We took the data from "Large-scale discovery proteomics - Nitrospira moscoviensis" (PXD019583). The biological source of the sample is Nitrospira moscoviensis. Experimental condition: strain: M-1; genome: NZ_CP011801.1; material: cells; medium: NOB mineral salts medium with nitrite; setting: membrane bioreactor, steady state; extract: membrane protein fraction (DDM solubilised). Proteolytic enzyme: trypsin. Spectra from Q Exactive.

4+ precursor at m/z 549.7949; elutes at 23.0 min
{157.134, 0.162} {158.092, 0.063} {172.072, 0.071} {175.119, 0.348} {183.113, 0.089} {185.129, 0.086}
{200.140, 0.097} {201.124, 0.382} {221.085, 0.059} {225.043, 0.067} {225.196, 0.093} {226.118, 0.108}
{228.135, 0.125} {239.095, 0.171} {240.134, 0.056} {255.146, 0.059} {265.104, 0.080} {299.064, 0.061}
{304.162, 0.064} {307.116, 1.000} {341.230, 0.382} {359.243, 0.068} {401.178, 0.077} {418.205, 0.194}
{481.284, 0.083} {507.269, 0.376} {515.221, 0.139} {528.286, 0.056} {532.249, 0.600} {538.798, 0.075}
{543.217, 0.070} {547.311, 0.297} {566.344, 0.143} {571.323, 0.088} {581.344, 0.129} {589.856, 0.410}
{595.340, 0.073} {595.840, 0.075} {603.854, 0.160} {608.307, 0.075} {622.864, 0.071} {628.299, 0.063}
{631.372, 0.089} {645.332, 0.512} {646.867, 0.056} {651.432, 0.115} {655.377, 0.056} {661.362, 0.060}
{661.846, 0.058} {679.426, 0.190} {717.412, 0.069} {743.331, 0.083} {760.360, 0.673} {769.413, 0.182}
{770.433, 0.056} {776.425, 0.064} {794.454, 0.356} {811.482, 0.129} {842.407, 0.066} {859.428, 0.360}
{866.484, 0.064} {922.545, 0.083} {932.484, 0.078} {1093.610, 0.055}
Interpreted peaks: {"175.119": "y1", "304.162": "y2", "418.205": "y3", "532.249": "y4", "645.332": "y5", "760.360": "y6", "859.428": "y7", "185.129": "b2", "341.230": "b3", "566.344": "b5", "679.426": "b6", "794.454": "b7", "922.545": "b8", "1093.610": "b10", "547.311": "b10(2+)", "603.854": "b11(2+)", "776.425": "b14(2+)", "158.092": "y1-NH3", "401.178": "y3-NH3", "515.221": "y4-NH3", "743.331": "y6-NH3", "842.407": "y7-NH3", "481.284": "b9-H2O(2+)", "538.798": "b10-NH3(2+)", "595.340": "b11-NH3(2+)", "157.134": "a2", "651.432": "a6", "172.072": "internal-GN", "200.140": "internal-NI-CO", "226.118": "internal-PQ", "228.135": "internal-NI", "595.840": "b11-NH3(2+) 13C"}
Suggested sequence: ALRPQIDKGNIMVDLNNER
Estimated confidence: high, 99%
Error: +1.1 ppm; Share of listed intensity explained: 57%; Bonds covered: 15 of 18; Protein match: Putative Outer membrane protein, OmpA/MotB family (NITMOv2_0198, A0A0K2G6R5); Residues: 279-297